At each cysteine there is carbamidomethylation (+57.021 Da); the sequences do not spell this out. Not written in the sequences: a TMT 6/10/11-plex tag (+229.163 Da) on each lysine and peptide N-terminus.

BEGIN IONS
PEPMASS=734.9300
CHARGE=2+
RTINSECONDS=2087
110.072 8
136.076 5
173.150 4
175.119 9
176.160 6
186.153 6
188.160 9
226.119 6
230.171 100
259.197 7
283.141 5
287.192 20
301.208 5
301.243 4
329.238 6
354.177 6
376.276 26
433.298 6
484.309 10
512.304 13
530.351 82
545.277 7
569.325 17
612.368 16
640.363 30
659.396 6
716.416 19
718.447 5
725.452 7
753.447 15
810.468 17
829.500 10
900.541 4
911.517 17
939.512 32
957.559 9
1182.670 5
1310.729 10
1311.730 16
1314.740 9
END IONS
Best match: GPQGALGEPGK
ID confidence: confident
Modified residues: only the fixed ones
Monoisotopic mass: 1467.8451 Da
Intensity explained: 82%
Cleavages seen: 9 of 10
Source protein: Collagen alpha-2(VI) chain (Col6a2, Q02788)
Residues: 490-500
Neutral mass: 1467.845 Da
Residues whose order the peaks leave open: P2-Q3
What each peak is: [(226.119, "int(PQ)"), (230.171, "whole tag"), (259.197, "a1"), (283.141, "int(PQG)"), (287.192, "b1"), (354.177, "int(PQGA)"), (376.276, "y1"), (433.298, "y2"), (484.309, "a3"), (512.304, "b3"), (530.351, "y3"), (569.325, "b4"), (612.368, "a5"), (640.363, "b5"), (659.396, "y4"), (716.416, "y5"), (725.452, "a6"), (753.447, "b6"), (810.468, "b7"), (829.500, "y6"), (900.541, "y7"), (911.517, "a8"), (939.512, "b8"), (957.559, "y8"), (1182.670, "y10")]

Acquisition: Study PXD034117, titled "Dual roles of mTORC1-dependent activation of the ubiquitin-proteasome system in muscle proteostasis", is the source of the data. The sample originates from Mus musculus. The sample: material: skeletal muscle. Enzyme: trypsin. MS instrument: Q Exactive HF.